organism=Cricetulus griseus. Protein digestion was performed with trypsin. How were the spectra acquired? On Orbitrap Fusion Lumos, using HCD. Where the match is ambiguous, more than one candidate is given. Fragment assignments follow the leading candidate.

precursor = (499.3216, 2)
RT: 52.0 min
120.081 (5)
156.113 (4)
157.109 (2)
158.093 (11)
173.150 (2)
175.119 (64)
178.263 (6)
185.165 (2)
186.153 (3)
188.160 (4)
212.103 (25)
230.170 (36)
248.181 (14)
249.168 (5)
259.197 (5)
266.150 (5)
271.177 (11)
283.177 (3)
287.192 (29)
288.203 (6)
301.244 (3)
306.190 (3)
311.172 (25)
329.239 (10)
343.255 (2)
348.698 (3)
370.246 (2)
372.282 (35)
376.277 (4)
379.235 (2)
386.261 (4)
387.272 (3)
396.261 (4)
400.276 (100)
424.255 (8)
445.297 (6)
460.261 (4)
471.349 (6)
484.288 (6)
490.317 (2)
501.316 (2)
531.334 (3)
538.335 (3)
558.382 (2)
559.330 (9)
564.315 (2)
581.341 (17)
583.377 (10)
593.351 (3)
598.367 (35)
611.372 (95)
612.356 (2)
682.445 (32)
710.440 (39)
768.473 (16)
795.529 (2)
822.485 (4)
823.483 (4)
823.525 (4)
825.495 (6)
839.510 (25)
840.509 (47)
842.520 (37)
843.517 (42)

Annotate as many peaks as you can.
400.276: b2
611.372: b4
175.119: y1
710.440: b5
230.170: cleaved tag
372.282: a2
598.367: y5
682.445: a5
287.192: b1
311.172: PNV internal
212.103: PN internal
581.341: y5-NH3
271.177: y2-NH3
158.093: y1-NH3
583.377: a4
424.255: IPNV internal
484.288: y4-NH3
288.203: y2
259.197: a1
823.525: b6
387.272: y3
795.529: a6
370.246: y3-NH3
157.109: y1-H2O
490.317: precursor-H2O 2+
501.316: y4

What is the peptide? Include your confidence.
* (tmt)-GIPNVLR, high, 99%

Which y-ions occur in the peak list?
y1, y2, y3, y4 and y5.